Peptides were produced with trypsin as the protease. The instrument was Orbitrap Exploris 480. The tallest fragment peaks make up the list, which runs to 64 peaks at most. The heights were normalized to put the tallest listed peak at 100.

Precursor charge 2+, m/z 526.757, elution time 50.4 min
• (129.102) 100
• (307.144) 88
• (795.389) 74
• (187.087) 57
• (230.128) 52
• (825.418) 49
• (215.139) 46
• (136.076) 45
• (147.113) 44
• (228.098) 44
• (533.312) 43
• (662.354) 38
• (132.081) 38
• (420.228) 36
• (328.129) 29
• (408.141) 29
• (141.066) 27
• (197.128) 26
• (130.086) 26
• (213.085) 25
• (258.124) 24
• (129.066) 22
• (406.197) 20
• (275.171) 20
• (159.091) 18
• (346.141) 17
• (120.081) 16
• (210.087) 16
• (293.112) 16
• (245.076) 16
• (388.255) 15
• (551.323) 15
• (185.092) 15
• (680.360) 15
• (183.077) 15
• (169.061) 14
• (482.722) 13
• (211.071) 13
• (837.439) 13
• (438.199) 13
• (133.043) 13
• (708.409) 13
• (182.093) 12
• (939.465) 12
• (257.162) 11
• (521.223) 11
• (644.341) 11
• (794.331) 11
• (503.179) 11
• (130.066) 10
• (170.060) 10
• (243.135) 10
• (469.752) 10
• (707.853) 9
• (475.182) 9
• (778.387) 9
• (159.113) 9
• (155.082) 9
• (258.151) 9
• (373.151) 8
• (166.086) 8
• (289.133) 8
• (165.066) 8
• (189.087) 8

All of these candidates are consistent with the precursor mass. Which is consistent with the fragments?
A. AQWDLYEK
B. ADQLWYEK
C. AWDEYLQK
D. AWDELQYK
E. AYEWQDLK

C, namely AWDEYLQK. Matches among the b and y ions: 1 for A, 1 for B, 8 for C, 6 for D and 1 for E.

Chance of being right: 0.99
Annotation: 129.102 [y_1-H2O], 130.086 [y_1-NH3], 136.076 [imm(Y)], 147.113 [y_1], 159.091 [imm(W)], 230.128 [a_2], 257.162 [y_2-H2O], 258.124 [b_2], 275.171 [y_2], 373.151 [b_3], 388.255 [y_3], 406.197 [int(EYL)], 408.141 [int(DEY)], 482.722 [y_7-NH3++], 521.223 [int(DEYL)], 533.312 [y_4-H2O], 551.323 [y_4], 662.354 [y_5-H2O], 680.360 [y_5], 795.389 [y_6]